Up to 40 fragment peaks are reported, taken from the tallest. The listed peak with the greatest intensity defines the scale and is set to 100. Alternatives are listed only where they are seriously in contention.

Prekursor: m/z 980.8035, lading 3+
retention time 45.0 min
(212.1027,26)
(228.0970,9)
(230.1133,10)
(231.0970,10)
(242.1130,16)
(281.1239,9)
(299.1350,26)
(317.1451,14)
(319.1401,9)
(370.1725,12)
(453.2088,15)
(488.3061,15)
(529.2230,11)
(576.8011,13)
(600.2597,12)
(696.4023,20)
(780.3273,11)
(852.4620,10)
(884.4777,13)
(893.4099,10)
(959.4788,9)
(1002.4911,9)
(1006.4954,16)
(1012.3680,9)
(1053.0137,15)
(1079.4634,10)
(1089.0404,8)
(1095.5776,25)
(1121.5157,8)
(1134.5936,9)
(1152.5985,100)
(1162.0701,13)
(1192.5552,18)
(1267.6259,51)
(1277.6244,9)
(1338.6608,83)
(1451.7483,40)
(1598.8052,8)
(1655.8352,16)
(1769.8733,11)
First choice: ASASATEFATSFNGFIADGPNSTHADLIK, 99%
Modifications: none
Elemental formula: C129H194N34O45
Precursor error: -1.7 ppm
Matched intensity: 76%
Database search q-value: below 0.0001
Precursor neutral mass: 2939.389 Da
Stretches of unproven order: A1-A3, A5-E7, F8-A9, S11-F12, P20-N21, S22-T23, H24-A25, D26-K29
Annotation:
(212.1027,26) b3-H2O
(228.0970,9) n/a
(230.1133,10) b3
(231.0970,10) int(TE)
(242.1130,16) n/a
(281.1239,9) n/a
(299.1350,26) b4-H2O
(317.1451,14) b4
(319.1401,9) int(FNG)
(370.1725,12) b5-H2O
(453.2088,15) n/a
(488.3061,15) y4
(529.2230,11) n/a
(576.8011,13) y11++
(600.2597,12) b7-H2O
(696.4023,20) y6
(780.3273,11) n/a
(852.4620,10) n/a
(884.4777,13) y8
(893.4099,10) n/a
(959.4788,9) n/a
(1002.4911,9) y19++
(1006.4954,16) n/a
(1012.3680,9) n/a
(1053.0137,15) y20++
(1079.4634,10) n/a
(1089.0404,8) n/a
(1095.5776,25) y10
(1121.5157,8) n/a
(1134.5936,9) y11-H2O
(1152.5985,100) y11
(1162.0701,13) y22++
(1192.5552,18) n/a
(1267.6259,51) y12
(1277.6244,9) n/a
(1338.6608,83) y13
(1451.7483,40) y14
(1598.8052,8) y15
(1655.8352,16) y16
(1769.8733,11) y17

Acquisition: The sample was taken from Thermochaetoides thermophila. Conditions of this sample: material: purified mitochondrial complex I. The peptides result from digestion with trypsin. Fragmentation by HCD; spectra measured on Orbitrap Fusion Lumos.